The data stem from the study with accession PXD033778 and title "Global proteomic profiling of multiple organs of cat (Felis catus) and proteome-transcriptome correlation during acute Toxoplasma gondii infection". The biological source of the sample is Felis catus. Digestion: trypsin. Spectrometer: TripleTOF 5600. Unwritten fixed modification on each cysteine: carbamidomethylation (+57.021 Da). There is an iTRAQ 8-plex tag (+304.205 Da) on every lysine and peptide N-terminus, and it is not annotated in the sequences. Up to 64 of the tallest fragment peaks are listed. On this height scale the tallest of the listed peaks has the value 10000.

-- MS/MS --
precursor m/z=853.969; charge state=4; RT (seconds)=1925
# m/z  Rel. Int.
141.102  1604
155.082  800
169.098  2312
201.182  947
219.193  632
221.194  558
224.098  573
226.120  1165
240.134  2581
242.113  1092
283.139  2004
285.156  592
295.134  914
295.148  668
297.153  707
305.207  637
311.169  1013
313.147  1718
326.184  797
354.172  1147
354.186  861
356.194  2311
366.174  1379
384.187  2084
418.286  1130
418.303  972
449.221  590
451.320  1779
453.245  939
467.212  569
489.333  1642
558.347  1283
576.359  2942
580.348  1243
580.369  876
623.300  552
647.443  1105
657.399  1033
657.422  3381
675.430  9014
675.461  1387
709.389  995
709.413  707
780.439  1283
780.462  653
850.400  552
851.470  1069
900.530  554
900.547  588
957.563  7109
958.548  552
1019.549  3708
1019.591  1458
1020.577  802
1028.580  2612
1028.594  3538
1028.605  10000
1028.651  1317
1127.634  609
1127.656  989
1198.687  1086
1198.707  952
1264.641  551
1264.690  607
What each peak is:
| m/z | ion |
|---|---|
| 451.320 | y_1 +K |
| 580.369 | y_2 +E |
| 709.413 | y_3 +E |
| 780.439 | y_4 +A |
| 851.470 | y_5 +A |
| 1019.549 | y_7 +PA |
| 1264.690 | y_10 +GST |
| 418.303 | b_1 +L |
| 489.333 | b_2 +A |
| 576.359 | b_3 +S |
| 675.430 | b_4 +V |
| 900.547 | b_7 +PAG |
| 957.563 | b_8 +G |
| 1028.605 | b_9 +A |
| 1127.656 | b_10 +V |
| 1198.707 | b_11 +A |
| 453.245 | y_6-NH3++ |
| 558.347 | b_3-H2O |
| 657.422 | b_4-H2O |
| 647.443 | a_4 |
| 141.102 | internal PA-CO |
| 155.082 | internal PG |
| 169.098 | internal PA |
| 226.120 | internal PAG |
| 240.134 | internal AAP |
| 242.113 | internal PGS |
| 283.139 | internal PAGG |
| 285.156 | internal GGAV |
| 297.153 | internal AAPG |
| 311.169 | internal AAPA |
| 313.147 | internal APGS |
| 384.187 | internal PGSAA |
Call: LASVPAGGAVAVSAAPGSAAPAAGSTPAAAEEK
Conf.: 0.99
Mods: only the fixed ones | Bonds covered: 16 of 32 | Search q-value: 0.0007 | Precursor neutral mass: 3411.847 Da